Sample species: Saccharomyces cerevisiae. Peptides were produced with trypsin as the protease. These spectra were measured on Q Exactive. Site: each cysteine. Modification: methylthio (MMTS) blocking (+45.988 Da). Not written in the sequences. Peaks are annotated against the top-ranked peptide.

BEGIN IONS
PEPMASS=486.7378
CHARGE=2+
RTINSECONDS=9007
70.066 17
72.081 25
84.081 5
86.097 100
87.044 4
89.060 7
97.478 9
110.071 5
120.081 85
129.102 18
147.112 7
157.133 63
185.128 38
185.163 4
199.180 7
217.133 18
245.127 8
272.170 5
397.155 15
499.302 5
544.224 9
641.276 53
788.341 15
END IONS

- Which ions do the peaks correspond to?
    147.112 y1 +K
  397.155 y3 +CT
  544.224 y4 +F
  641.276 y5 +P
  788.341 y6 +F
  185.128 b2 +AL
  129.102 y1-18
  157.133 a2
  217.133 internal FP-28
  245.127 internal FP
  70.066 immonium P
  84.081 immonium K-17
  86.097 immonium L/I
  120.081 immonium F

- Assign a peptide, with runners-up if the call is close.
  ALFPFCTK (high)

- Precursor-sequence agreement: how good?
  Expected m/z 486.7377; deviation +0.2 ppm.

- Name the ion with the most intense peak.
  m/z 86.097 is due to immonium L/I, that is, the immonium ion of leucine or isoleucine.

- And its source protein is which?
  Protein STE5 (STE5, P32917), residues 221 to 228.